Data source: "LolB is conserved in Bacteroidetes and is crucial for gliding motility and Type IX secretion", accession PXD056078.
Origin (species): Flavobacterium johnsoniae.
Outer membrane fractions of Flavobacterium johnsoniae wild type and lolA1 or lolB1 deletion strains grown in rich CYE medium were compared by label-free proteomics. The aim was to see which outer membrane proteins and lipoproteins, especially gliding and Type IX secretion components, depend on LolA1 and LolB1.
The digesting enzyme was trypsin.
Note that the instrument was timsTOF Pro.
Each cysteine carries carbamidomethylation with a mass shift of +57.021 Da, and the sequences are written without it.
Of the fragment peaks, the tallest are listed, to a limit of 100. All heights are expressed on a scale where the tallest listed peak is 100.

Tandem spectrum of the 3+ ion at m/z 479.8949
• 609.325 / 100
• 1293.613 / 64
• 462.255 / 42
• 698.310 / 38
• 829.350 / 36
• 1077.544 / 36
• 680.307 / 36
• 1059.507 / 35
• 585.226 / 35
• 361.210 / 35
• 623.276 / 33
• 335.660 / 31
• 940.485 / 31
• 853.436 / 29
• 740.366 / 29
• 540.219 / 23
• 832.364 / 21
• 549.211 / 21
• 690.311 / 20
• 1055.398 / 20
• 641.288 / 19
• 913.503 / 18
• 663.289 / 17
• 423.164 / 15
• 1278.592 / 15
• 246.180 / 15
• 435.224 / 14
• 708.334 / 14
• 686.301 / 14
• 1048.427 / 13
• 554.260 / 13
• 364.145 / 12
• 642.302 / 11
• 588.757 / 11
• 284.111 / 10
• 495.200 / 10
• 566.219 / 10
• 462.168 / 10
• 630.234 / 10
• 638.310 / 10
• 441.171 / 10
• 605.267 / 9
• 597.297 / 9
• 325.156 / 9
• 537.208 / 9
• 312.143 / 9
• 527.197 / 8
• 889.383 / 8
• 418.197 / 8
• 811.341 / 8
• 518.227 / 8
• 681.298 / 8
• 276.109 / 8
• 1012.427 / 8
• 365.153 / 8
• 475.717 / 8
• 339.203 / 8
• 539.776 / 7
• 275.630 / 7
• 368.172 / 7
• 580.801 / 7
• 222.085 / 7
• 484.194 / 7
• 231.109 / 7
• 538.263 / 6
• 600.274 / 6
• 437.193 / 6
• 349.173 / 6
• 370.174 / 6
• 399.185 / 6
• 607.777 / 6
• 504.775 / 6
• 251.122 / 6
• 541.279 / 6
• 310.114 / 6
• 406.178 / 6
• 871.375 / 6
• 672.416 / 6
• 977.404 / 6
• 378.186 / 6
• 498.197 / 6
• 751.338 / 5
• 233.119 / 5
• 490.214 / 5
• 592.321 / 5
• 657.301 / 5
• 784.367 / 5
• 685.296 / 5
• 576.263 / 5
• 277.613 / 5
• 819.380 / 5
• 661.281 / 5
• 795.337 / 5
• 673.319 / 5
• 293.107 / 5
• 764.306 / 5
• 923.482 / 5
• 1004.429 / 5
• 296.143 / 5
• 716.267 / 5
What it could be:
1. GSDTHSLMFTDVK [high]
Elemental formula: C61H96N16O22S
Share of listed intensity explained: 43%
Assignments:
| m/z | ion |
|---|---|
| 246.180 | y2 |
| 361.210 | y3 |
| 462.255 | y4 |
| 609.325 | y5 |
| 740.366 | y6 |
| 853.436 | y7 |
| 940.485 | y8 |
| 1077.544 | y9 |
| 1293.613 | y11 |
| 498.197 | b5 |
| 585.226 | b6 |
| 698.310 | b7 |
| 829.350 | b8 |
| 580.801 | y10-H2O(2+) |
| 638.310 | y11-H2O(2+) |
| 284.111 | b6-H2O(2+) |
| 680.307 | b7-H2O |
| 811.341 | b8-H2O |
| 406.178 | b8-H2O(2+) |
| 441.171 | int(SDTH) |